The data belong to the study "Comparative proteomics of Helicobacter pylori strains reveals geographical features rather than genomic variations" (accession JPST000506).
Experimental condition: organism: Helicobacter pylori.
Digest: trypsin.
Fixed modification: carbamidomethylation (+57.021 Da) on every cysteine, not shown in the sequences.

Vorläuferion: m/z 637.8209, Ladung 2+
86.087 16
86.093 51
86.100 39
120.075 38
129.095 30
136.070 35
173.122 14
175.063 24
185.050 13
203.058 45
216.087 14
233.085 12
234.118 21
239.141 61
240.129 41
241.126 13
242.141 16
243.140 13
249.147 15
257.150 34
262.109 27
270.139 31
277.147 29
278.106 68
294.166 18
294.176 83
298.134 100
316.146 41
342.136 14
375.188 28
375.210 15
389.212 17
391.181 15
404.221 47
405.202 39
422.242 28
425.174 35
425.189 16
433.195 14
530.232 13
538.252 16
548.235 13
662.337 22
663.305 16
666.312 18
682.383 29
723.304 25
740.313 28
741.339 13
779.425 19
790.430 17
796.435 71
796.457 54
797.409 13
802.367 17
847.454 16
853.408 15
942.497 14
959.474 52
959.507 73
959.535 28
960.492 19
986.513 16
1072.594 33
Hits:
1) DSLYNFIQKF - almost certain
Calculated mass: 1273.6343 Da; Explained intensity: 35%; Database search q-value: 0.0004; Observed mass: 1273.627 Da; Order taken from the database: D1-S2, K9-F10
Fragment matches:
m/z 185.050: b2-H2O
m/z 277.147: y2-NH3
m/z 294.176: y2
m/z 298.134: b3-H2O
m/z 316.146: b3
m/z 389.212: int(FIQ)
m/z 405.202: y3-NH3
m/z 422.242: y3
m/z 682.383: y5
m/z 723.304: b6-NH3
m/z 740.313: b6
m/z 779.425: y6-NH3
m/z 796.435: y6
m/z 853.408: b7
m/z 942.497: y7-NH3
m/z 959.507: y7
m/z 1072.594: y8